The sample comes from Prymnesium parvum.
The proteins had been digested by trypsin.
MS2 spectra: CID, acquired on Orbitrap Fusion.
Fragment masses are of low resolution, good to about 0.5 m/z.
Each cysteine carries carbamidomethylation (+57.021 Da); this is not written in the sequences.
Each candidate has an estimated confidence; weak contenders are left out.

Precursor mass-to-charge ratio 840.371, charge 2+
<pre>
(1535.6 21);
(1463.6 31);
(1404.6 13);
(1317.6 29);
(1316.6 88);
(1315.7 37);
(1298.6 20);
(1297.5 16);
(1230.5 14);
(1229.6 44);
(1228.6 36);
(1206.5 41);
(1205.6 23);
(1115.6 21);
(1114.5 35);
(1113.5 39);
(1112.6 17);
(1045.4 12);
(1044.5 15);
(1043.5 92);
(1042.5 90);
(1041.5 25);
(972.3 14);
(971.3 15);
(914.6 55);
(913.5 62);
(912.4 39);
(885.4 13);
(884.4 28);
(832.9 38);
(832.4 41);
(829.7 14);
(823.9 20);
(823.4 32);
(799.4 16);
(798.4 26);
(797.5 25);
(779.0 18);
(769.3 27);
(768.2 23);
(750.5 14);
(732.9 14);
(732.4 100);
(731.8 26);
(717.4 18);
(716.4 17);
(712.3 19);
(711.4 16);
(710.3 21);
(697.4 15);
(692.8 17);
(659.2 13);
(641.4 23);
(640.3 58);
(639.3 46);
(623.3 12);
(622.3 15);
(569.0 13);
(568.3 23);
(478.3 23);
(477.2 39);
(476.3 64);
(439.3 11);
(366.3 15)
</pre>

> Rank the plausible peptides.
AFFSDAEDSAYSELK, firm

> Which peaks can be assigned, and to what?
366.3 = b3 | 476.3 = y4 | 568.3 = b5 | 622.3 = y5-NH3 or b6-NH3 | 639.3 = y5 or b6 | 710.3 = y6 | 768.2 = b7 | 797.5 = y7 | 832.4 = precursor-NH3^2 | 912.4 = y8 | 1041.5 = y9 or b10 | 1112.6 = y10 | 1297.5 = y12-NH3

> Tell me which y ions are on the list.
y4, y6, y7, y8 and y10.

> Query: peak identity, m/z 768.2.
The peak at m/z 768.2 belongs to b7, i.e. the first 7 residues (AFFSDAE), charge 1+.